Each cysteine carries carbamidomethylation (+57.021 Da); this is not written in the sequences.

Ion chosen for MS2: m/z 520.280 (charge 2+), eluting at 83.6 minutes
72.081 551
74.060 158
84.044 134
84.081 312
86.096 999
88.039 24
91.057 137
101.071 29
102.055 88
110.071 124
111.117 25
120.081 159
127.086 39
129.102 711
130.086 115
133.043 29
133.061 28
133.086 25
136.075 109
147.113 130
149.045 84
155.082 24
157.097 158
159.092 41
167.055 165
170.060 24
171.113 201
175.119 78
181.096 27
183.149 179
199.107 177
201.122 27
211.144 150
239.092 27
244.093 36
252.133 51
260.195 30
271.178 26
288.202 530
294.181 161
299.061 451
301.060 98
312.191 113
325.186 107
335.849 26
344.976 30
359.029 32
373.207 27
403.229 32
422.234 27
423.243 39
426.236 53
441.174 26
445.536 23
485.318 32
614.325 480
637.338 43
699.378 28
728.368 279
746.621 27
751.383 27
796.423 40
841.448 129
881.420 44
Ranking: {"TPLNPNDLR": "possible", "TPINPNDLR": "possible"}
I/L variants: identical fragment masses.
Peak assignments under the best match: 86.096 -> immonium L/I; 288.202 -> y2; 614.325 -> y5; 728.368 -> y6; 171.113 -> a2; 183.149 -> internal PL-CO; 199.107 -> b2; 294.181 -> b3-H2O; 74.060 -> a1; 211.144 -> internal PL; 841.448 -> y7; 312.191 -> b3; 325.186 -> internal PLN; 175.119 -> y1; 426.236 -> b4; 403.229 -> y3; 181.096 -> b2-H2O; 441.174 -> internal NPND; 271.178 -> y2-NH3; 88.039 -> immonium D

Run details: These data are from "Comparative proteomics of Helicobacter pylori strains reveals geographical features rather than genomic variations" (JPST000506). Sample conditions: organism: Helicobacter pylori. Proteins were proteolysed with trypsin.